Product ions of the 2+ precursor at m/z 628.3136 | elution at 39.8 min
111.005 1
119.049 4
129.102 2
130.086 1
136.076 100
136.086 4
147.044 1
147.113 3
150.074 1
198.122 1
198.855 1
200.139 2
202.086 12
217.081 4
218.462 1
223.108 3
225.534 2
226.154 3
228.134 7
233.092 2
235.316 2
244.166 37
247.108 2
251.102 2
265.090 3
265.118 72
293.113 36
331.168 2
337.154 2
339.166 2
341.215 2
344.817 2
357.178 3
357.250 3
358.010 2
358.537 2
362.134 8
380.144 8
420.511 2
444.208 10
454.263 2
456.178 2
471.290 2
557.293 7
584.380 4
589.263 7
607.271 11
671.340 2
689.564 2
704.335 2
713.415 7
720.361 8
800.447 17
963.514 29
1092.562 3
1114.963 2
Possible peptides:
1. YEYSEINIPK	0.99
Modified residues: none; Elemental formula: C58H86N12O19; Theoretical neutral mass: 1254.6132 Da; Error: -0.5 ppm; Share of listed intensity explained: 81%; Backbone bonds with an ion: 9 of 9; Protein's organism: Homo sapiens; Order not shown by the fragments: none
Marked peaks: y1+ = 147.113, y2+ = 244.166, y3+ = 357.250, y4+ = 471.290, y5+ = 584.380, y6+ = 713.415, y7+ = 800.447, y8+ = 963.514, y9+ = 1092.562, b2+ = 293.113, b3+ = 456.178, y1-H2O+ = 129.102, y1-NH3+ = 130.086, y2-H2O+ = 226.154, y4-NH3+ = 454.263, a2+ = 265.118, internal IN-CO = 200.139, internal SE = 217.081, internal YS-CO = 223.108, internal IN = 228.134, internal YS-H2O = 233.092, internal YS = 251.102, internal EIN-H2O = 339.166, internal EIN = 357.178, internal EYS-H2O = 362.134, internal EYS = 380.144, internal SEIN = 444.208, imm Y = 136.076

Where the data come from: Source species: Homo sapiens. The fragmentation method was HCD.